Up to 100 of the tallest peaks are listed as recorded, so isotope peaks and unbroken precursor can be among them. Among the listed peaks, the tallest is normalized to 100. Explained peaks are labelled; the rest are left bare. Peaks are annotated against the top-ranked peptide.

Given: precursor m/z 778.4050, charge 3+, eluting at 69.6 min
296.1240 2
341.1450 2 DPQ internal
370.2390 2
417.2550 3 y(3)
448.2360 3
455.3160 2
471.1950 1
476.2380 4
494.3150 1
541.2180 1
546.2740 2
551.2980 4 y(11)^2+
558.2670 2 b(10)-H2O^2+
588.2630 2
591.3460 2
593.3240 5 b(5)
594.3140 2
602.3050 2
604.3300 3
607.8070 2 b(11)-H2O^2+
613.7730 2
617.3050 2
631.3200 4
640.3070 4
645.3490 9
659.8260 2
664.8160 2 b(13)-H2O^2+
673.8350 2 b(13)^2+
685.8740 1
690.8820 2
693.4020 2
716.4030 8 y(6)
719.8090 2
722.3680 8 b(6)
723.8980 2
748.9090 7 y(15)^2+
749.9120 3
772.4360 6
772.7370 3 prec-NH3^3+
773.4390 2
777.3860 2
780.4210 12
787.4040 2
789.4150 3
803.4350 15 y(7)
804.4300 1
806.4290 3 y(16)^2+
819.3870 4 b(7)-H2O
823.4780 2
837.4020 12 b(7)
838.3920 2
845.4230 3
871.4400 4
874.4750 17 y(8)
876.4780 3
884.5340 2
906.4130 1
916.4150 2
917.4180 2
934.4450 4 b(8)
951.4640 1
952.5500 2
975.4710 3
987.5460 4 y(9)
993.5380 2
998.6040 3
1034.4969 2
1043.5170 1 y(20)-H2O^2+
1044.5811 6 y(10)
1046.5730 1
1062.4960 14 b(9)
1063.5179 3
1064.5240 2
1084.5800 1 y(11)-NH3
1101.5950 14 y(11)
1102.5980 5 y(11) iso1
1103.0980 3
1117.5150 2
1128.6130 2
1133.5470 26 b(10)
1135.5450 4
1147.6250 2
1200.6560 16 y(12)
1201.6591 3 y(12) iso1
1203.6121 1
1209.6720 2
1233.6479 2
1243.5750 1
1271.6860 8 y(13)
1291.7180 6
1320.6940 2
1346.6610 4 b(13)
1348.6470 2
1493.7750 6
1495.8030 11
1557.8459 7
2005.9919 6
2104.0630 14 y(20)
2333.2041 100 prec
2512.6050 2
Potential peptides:
1. KTVTYEDPQAVGGLASALDNRK: 99%
Elemental formula: C100H165N29O35
Mass error: -3.9 ppm
Share of listed intensity explained: 62%
Bond coverage: 14 of 21
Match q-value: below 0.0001
Protein: TOM1-like protein 2 (TOM1L2, Q6ZVM7)
Organism: Homo sapiens
Neutral mass: 2332.193 Da

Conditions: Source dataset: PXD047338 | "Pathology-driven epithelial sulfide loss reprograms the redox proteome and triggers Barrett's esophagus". This one is from Homo sapiens. The sample: material: esophageal biopsy. Digestion enzyme: trypsin. The instrument was timsTOF Pro 2.